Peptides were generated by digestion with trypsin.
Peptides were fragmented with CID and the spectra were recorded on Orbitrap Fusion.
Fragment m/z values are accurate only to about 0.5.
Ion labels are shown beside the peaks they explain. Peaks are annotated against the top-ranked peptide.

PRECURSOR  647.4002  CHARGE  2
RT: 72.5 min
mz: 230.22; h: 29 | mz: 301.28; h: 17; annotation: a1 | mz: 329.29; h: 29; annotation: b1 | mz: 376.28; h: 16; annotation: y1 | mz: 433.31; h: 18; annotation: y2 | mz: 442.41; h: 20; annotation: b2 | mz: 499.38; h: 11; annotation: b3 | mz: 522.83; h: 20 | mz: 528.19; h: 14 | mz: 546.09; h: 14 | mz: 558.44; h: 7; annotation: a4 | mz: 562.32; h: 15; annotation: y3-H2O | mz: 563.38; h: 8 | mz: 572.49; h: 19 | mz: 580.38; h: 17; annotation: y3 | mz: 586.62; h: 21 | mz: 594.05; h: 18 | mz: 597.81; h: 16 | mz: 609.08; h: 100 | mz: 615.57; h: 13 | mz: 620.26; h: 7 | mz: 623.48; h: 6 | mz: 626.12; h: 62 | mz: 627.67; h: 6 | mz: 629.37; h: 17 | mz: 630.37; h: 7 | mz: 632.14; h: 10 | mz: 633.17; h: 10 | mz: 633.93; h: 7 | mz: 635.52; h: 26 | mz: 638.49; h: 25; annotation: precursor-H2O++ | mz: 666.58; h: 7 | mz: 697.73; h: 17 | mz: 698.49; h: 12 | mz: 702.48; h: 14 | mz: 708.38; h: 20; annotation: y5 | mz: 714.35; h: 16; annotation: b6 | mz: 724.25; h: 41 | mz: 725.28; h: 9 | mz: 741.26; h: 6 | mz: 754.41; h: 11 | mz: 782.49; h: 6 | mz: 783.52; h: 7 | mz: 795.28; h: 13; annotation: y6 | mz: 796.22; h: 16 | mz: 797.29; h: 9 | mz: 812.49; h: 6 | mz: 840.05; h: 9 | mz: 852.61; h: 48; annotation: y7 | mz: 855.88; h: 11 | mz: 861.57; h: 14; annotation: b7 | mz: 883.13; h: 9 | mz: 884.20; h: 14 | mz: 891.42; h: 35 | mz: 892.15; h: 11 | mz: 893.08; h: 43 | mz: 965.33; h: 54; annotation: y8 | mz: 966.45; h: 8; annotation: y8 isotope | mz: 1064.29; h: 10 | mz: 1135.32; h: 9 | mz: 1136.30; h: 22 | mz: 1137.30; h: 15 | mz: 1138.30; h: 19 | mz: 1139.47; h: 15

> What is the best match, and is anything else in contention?
(+229.16)-VLGSGAFGK(+229.16) (0.99)